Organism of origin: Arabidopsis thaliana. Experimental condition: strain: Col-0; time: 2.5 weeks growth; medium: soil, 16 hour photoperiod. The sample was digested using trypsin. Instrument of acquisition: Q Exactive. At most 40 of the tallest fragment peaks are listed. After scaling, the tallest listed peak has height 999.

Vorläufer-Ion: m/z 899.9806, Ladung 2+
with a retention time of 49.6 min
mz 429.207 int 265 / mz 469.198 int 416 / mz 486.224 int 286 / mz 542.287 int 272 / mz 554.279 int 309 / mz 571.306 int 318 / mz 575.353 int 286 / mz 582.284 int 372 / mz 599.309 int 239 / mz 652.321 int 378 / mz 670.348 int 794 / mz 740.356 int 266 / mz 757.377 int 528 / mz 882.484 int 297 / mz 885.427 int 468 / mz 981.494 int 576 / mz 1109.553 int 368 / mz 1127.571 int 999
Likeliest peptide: QLEDIASQLELGEIQL
Conf.: 0.90
Alternative assignments: none
Formula: C78H131N19O29
Monoisotopic mass: 1797.9360 Da
Bonds covered: 5 of 15
Species: Arabidopsis thaliana
Neutral mass: 1797.947 Da
Specificity: one end was not made by the enzyme
Peak assignments: 1127.571 b10; 670.348 b6; 981.494 b9-NH3; 757.377 b7; 469.198 b4-NH3; 582.284 b5-NH3; 1109.553 b10-H2O; 486.224 b4; 542.287 y5-NH3; 740.356 b7-NH3; 599.309 b5